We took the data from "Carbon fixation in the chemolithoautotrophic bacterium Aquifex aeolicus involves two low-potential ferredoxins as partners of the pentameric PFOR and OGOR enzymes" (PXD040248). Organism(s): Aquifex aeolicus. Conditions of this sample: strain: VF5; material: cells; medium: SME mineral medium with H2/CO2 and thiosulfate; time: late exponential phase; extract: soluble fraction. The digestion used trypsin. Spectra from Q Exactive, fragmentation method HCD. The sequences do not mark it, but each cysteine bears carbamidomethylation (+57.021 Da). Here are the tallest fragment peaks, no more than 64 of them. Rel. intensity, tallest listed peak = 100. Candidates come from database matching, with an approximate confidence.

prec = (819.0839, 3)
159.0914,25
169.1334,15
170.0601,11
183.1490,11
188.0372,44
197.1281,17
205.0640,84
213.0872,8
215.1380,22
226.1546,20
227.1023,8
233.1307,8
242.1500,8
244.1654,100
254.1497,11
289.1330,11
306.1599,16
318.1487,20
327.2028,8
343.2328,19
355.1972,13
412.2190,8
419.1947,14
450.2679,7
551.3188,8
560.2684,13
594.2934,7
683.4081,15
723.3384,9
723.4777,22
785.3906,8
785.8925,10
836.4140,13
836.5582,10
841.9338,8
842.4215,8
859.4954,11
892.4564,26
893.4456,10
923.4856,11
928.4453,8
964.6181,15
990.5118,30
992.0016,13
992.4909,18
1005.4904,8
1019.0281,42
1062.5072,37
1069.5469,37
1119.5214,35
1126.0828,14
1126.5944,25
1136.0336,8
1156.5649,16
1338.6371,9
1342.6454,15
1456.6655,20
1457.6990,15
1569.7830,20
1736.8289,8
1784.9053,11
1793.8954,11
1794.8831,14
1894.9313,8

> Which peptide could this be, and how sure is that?
GM[+15.9949]LTGPVTILNWSYYREDVPK
Confidence: almost certain
Other contenders: -

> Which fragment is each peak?
- y2, 244.1654
- b2, 205.0640
- y17²⁺, 1019.0281
- y8, 1069.5469
- y16²⁺, 990.5118
- y14²⁺, 892.4564
- imm. W, 159.0914
- y19²⁺ M+1, 1126.5944
- internal LT, 215.1380
- b3, 318.1487
- y12, 1569.7830
- y2-H2O, 226.1546
- y3, 343.2328
- internal PV, 197.1281
- y9, 1156.5649
- y10, 1342.6454
- internal PV-CO, 169.1334
- b4, 419.1947
- y19²⁺, 1126.0828
- b4-CH4SO, 355.1972
- b3-CH4SO, 254.1497
- y12²⁺ M+1, 785.8925
- b5-CH4SO, 412.2190
- y12²⁺, 785.3906
- y13²⁺, 841.9338

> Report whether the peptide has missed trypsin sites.
1 missed, following R16.

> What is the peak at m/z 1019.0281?
m/z 1019.0281: y17²⁺, the last 17 residues (GPVTILNWSYYREDVPK), charge 2+.